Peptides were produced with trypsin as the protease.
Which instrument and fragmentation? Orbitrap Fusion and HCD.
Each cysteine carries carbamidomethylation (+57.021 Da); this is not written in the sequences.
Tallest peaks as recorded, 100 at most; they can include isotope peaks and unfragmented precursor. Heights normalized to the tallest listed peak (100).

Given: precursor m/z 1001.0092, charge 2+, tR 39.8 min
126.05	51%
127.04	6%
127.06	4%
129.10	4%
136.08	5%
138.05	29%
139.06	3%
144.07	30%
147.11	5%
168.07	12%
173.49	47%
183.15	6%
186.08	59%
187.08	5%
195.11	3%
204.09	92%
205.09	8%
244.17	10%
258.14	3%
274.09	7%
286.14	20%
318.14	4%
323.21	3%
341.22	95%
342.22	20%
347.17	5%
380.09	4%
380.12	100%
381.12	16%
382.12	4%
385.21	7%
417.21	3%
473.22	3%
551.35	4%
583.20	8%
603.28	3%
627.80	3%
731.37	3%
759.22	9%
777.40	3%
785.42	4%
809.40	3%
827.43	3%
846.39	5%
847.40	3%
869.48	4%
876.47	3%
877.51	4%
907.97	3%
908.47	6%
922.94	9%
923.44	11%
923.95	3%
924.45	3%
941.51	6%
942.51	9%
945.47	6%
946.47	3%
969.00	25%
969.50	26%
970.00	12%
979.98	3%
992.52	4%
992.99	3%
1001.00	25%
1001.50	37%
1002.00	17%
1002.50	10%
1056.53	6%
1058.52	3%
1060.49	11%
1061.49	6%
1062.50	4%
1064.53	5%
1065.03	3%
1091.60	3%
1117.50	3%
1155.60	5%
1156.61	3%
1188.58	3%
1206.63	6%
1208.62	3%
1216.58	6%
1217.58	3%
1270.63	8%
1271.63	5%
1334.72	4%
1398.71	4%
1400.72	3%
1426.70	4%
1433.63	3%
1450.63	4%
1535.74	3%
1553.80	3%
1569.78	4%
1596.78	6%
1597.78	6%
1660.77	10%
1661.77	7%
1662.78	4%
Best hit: ADVVW[Dioxidation]KDVDGVSM[Oxidation]PIPPK
P(correct): 90%
Mods: dioxidation on W5 and oxidation on M13
Molecular formula: C89H141N21O29S
Monoisotopic mass: 1999.9925 Da
Error: +5.7 ppm
Matched intensity: 44%
Bonds covered: 14 of 17
Neutral mass: 2000.004 Da
Ion assignments: 341.22 = y3, 1001.50 = p^2+ iso1, 969.50 = p-CH4SO^2+ iso1, 1001.00 = p^2+, 969.00 = p-CH4SO^2+, 342.22 = y3 iso1, 286.14 = b3, 1002.00 = p^2+ iso2, 970.00 = p-CH4SO^2+ iso2, 1060.49 = b9, 244.17 = y2, 1660.77 = b15, 1002.50 = p^2+ iso3, 1270.63 = y12, 1661.77 = b15 iso1, 385.21 = b4, 1056.53 = y10, 1061.49 = b9 iso1, 941.51 = y9, 1596.78 = b15-CH4SO, 1206.63 = y12-CH4SO, 945.47 = b8, 1216.58 = b11, 1597.78 = b15-CH4SO iso1, 908.47 = y16^2+ iso1, 1271.63 = y12 iso1, 147.11 = y1, 1155.60 = y11, 846.39 = b7, 785.42 = y7, 551.35 = y5, 1662.78 = b15 iso2, 877.51 = y9-CH4SO, 1334.72 = y13-CH4SO, 1062.50 = b9 iso2, 1398.71 = y13, 1450.63 = b13, 129.10 = y1-H2O, 847.40 = b7 iso1, 1156.61 = y11 iso1, 1188.58 = a11, 1217.58 = b11 iso1, 1091.60 = y11-CH4SO, 323.21 = y3-H2O, 731.37 = b6, 907.97 = y16^2+, 258.14 = a3, 946.47 = b8 iso1, 417.21 = VVW[Dioxidation] internal, 603.28 = b5, 1433.63 = b13-NH3, 1117.50 = b10